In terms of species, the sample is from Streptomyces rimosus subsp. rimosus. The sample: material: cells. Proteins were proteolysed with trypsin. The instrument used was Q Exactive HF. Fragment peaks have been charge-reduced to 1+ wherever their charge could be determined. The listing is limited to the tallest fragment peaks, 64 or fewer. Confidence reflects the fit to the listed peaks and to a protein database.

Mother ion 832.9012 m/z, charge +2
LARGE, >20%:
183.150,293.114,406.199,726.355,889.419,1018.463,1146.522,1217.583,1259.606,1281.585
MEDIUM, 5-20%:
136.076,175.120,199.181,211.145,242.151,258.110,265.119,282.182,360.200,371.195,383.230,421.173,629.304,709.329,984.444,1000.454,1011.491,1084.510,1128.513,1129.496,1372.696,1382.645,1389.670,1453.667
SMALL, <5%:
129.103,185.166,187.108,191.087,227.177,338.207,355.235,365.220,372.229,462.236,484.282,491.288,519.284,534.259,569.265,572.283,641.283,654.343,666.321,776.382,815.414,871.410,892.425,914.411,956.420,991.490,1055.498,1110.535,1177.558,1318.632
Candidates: {"YEIIQEYPGPDANR": "confident"}
Modified residues: none
Theoretical neutral mass: 1663.7842 Da
Error: +2.2 ppm
Explained intensity: 70%
Protein's organism: Streptomyces rimosus
Measured neutral mass: 1663.788 Da
Residues whose order the peaks leave open: Y1-E2, P10-D11, A12-N13
Assigned peaks: imm. Y (136.076); y1 (175.120); int. II-28 (199.181); int. II (227.177); int. IQ (242.151); int. QE (258.110); a2 (265.119); b2 (293.114); int. IIQ (355.235); y3 (360.200); int. IQE (371.195); b3 (406.199); int. QEY (421.173); int. EIIQ (484.282); a4 (491.288); b4 (519.284); int. IQEY (534.259); y5 (572.283); y6 (629.304); y7-17 (709.329); y7 (726.355); b6 (776.382); y8-18 (871.410); y8 (889.419); y9-18 (1000.454); y9 (1018.463); y10-18 (1128.513); y10-17 (1129.496); y10 (1146.522); y11 (1259.606); y12 (1372.696)